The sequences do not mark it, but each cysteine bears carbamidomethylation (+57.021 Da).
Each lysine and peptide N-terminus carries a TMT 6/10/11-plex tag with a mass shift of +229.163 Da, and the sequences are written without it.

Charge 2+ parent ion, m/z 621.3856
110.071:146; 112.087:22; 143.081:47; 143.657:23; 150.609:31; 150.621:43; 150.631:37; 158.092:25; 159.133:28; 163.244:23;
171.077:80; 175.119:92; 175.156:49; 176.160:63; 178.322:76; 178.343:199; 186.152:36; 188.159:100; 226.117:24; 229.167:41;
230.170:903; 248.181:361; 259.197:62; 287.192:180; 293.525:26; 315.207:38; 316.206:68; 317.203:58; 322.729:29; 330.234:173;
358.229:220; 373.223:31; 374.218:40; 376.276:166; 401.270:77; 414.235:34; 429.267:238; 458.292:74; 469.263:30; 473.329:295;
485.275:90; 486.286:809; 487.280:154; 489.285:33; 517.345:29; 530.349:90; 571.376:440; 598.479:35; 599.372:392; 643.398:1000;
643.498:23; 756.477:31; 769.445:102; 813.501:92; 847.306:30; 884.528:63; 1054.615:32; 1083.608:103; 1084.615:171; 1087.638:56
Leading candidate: GAPGVTGPK [98%]
PTMs: only the fixed ones
Monoisotopic mass: 1240.7545 Da
Precursor mass error: +1.7 ppm
From protein: Collagen alpha-2(IV) chain (COL4A2, P08572)
Organism: Homo sapiens
Measured neutral mass: 1240.757 Da
Residues the ladder does not order: P3-V5
Annotated peaks: 230.17 is tag ion | 473.33 is y2+ | 358.23 is b2+ | 287.19 is b1+ | 330.23 is a2+ | 376.28 is y1+ | 769.45 is b7+ | 530.35 is y3+ | 316.21 is y4++ | 884.53 is y7+ | 259.20 is a1+

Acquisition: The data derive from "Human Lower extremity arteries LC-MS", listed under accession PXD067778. Taxonomy: Homo sapiens. Conditions of this sample: material: lower extremity artery. Digestion was done with trypsin. The spectra come from TripleTOF 5600, and fragmentation was by HCD.